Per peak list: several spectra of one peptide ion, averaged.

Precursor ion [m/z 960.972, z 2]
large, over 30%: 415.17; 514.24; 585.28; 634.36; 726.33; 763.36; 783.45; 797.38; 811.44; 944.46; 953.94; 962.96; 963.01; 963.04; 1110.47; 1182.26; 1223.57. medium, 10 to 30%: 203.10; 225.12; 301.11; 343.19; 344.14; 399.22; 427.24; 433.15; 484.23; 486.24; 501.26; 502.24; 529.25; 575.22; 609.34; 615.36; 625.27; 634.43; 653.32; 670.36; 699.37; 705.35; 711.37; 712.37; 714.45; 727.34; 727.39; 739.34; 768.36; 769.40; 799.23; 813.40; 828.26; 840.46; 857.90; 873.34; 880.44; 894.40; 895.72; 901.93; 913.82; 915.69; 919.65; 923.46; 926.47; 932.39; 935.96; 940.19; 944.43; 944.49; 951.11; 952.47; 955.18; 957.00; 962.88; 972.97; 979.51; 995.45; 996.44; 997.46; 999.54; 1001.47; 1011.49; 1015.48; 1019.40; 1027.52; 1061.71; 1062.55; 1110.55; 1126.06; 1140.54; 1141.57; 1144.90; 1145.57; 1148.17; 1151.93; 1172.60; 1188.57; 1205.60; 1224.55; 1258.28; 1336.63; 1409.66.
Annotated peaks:
344.14 → b3+
415.17 → b4+
486.24 → a5+
514.24 → b5+
585.28 → b6+
763.36 → y7+
783.45 → a8+
811.44 → b8+
894.40 → y8+
926.47 → b9+
995.45 → y9+
996.44 → y9+ isotope
997.46 → y9+ 2nd isotope
1027.52 → b10+
1110.47 → y10+
1140.54 → b11-H2O+
1336.63 → y12+
Suggested sequence: LDDAVALLDTMPFADASR (prob. 99%)
Mods: none
Calculated monoisotopic mass: 1919.9299 Da
Matched intensity: 27%
Residues whose order the peaks leave open: L1-D3, P12-R18

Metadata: Sample origin: Zea mays. Peptide fragmentation: CID.